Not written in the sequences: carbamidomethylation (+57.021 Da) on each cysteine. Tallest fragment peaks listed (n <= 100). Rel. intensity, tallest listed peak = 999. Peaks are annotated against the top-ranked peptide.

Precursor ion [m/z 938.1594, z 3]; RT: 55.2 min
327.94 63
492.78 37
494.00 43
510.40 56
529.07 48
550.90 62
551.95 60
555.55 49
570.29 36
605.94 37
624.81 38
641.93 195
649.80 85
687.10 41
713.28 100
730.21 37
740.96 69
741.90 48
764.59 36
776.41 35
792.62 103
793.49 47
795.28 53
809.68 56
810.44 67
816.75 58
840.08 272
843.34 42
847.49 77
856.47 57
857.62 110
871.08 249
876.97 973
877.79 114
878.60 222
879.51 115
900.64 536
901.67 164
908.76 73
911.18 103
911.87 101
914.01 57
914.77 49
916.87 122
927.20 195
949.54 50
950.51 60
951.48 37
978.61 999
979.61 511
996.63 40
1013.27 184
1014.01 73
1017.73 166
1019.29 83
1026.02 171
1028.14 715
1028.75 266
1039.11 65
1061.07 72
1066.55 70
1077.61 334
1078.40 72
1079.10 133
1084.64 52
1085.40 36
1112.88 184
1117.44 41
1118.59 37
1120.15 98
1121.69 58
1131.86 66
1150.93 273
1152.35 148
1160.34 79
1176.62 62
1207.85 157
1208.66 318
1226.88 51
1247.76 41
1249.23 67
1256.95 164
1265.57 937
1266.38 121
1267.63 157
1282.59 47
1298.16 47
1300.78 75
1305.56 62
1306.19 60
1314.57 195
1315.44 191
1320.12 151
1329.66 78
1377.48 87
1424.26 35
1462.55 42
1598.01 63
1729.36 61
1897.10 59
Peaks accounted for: 624.81 (y11++), 792.62 (y14++), 876.97 (y24+++), 878.60 (y8), 879.51 (y8 13C), 900.64 (y16++), 911.87 (b17++), 978.61 (y18++), 1019.29 (y19-H2O++), 1028.14 (y19++), 1077.61 (y20++), 1131.86 (b21++), 1150.93 (y21++ or b22-H2O++), 1160.34 (b22++), 1265.57 (y23++), 1314.57 (y24++), 1320.12 (b25++)
Possible identities:
- ALVNNM[+15.9949]VVGVSEGFMKELDLVGVGYR [almost certain, 99%]
Mods: oxidation on M6; Molecular formula: C124H202N32O38S2; Calculated mass: 2811.4299 Da; Precursor error: +9.4 ppm; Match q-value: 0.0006; From protein: Large ribosomal subunit protein uL6 (rplF, A0A2T5IP81); Precursor neutral mass: 2811.456 Da

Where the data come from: Derived from Trichococcus patagoniensis. The digestion used trypsin. Instrument: LTQ Orbitrap, CID. Fragment tolerance: 0.5 m/z.